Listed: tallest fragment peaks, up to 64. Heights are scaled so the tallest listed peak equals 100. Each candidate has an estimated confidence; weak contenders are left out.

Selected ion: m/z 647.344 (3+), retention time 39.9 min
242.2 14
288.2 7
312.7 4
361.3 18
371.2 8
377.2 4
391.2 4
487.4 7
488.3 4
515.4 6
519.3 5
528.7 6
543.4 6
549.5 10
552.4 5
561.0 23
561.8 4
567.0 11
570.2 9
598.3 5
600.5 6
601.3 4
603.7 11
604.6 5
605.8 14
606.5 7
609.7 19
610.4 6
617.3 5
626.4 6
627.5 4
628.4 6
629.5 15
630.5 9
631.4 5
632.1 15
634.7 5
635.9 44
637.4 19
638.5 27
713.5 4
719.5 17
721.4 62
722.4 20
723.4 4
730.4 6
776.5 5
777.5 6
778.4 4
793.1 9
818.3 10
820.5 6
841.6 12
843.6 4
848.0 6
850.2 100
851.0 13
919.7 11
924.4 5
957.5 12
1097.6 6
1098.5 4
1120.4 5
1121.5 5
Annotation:
  242.2 b_2
  288.2 y_2
  312.7 y_5++
  361.3 y_6++
  487.4 y_4
  549.5 y_9++
  561.0 b_9++
  567.0 y_14+++
  605.8 y_10++
  610.4 b_10++
  617.3 b_5
  719.5 y_12++
  721.4 y_6
  722.4 y_6 isotope
  730.4 b_6
  793.1 y_13++
  820.5 y_7
  850.2 y_14++
  957.5 b_8
  1097.6 y_9
  1098.5 y_9 isotope
  1120.4 b_9
First choice: LQNM[Oxidation]NLINYVPHAQLR (confidence 99%)
PTMs: oxidation on M4; Chemical formula: C85H138N26O24S; Theoretical neutral mass: 1939.0098 Da; Bonds covered: 12 of 15; Protein's organism: Trypanosoma brucei; Order not fixed by the main ion series: L1-Q2, A13-Q14, L15-R16

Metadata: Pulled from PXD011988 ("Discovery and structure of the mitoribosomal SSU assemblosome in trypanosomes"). The sample comes from Trypanosoma brucei brucei TREU927. Experimental condition: strain: TREU927; material: affinity-purified mitoribosomal small subunit assembly intermediate. For digestion, trypsin was used. Mass spectrometer used: LTQ Orbitrap Elite. Fragment masses are of low resolution, good to about 0.5 m/z.